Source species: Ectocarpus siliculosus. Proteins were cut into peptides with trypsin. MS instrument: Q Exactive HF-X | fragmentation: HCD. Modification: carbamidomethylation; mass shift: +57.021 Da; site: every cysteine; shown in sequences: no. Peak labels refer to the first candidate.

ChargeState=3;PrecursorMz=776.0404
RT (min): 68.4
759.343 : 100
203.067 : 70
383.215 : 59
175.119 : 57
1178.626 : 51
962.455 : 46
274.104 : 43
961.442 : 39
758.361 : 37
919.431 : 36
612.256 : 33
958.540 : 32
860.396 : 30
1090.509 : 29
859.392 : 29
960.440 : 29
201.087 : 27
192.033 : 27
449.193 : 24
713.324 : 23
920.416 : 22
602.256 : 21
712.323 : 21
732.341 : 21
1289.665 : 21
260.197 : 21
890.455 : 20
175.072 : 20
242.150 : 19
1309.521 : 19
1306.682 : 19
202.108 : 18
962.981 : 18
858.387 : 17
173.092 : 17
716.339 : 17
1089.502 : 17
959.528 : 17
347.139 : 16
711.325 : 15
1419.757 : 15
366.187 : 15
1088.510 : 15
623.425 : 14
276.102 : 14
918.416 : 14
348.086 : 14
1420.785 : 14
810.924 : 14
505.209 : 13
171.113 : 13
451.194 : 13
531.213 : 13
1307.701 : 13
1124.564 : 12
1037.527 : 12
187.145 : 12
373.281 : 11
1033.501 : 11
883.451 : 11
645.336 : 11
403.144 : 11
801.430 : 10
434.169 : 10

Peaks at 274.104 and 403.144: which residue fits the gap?
The match is glutamate (E): gap 129.040, residue mass 129.043.

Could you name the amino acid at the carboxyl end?
Lysine (K)

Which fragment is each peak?
260.197 -> y2 | 373.281 -> y3 | 187.145 -> y3++ | 623.425 -> y5 | 958.540 -> y8 | 1178.626 -> y10 | 1306.682 -> y11 | 1419.757 -> y12 | 883.451 -> y15++ | 203.067 -> b2 | 274.104 -> b3 | 403.144 -> b4 | 1090.509 -> b20++ | 1289.665 -> y11-NH3 | 645.336 -> y11-NH3++ | 801.430 -> y14-NH3++ | 175.072 -> a2 | 347.139 -> internal AM(ox)Q | 434.169 -> internal SAM(ox)Q

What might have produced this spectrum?
SDAESAM(ox)QALQGYGYDHLILK, almost certain, 99%

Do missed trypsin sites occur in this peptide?
Missed cleavages: none.

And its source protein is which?
Initiation factor eIF3 g subunit (EIF3g, D8LTT6), residues 200 to 220.

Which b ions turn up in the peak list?
b2, b3, b4 and b20.

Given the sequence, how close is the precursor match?
The error is +2.0 ppm relative to the theoretical m/z of 776.0388.